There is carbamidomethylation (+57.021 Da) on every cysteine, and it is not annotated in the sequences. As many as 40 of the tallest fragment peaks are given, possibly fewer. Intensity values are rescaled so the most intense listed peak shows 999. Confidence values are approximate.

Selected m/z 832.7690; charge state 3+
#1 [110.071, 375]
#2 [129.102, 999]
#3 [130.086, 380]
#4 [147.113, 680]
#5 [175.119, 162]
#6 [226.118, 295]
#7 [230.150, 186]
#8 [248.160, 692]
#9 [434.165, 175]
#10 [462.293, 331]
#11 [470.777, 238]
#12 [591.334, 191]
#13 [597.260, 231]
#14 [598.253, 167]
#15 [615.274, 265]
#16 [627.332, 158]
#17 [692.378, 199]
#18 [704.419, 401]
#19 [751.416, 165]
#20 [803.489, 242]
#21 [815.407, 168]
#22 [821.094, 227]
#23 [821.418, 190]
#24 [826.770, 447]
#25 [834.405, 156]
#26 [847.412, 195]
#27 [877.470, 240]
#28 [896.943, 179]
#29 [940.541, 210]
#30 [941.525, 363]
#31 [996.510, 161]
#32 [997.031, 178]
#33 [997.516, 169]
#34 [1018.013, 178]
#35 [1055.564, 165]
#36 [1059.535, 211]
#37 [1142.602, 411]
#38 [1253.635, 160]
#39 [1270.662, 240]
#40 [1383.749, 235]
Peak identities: 147.113: y1+ +K, 248.160: y2+ +T, 462.293: y4+ +TL, 591.334: y5+ +E, 704.419: y6+ +I, 803.489: y7+ +V, 940.541: y8+ +H, 470.777: y8++, 1055.564: y9+ +D, 1142.602: y10+ +S, 1270.662: y11+ +Q, 1383.749: y12+ +L, 692.378: y12++, 877.470: y16++, 941.525: y17++ +K, 751.416: y20+++ +NKQ, 615.274: b5+, 847.412: b15++, 896.943: b16++ +V, 1018.013: b18++ +IE, 129.102: y1-H2O+, 130.086: y1-NH3+, 230.150: y2-H2O+, 1253.635: y11-NH3+, 997.031: y18-NH3++, 597.260: b5-H2O+, 598.253: b5-NH3+, 1059.535: b19-H2O++, 826.770: parent-H2O+++, 110.071: imm H
Ranking:
1. EDNKQKGDVVLQSDHVIETLTK (99%)
Modifications: none | Elemental formula: C106H178N30O39 | Monoisotopic mass: 2495.2867 Da | Precursor error: -0.6 ppm | Backbone bonds with an ion: 14 of 21 | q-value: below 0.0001 | Source protein: Unconventional myosin-Ic (Myo1c, Q9WTI7) | Residues: 984-1005 | Species: Mus musculus | Order not shown by the fragments: E1-D2, N3-Q5, G7-V10, T19-L20

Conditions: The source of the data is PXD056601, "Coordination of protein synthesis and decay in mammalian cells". Sample from Mus musculus. Enzyme: trypsin. Spectra were acquired by HCD fragmentation; the instrument was Orbitrap Exploris 480.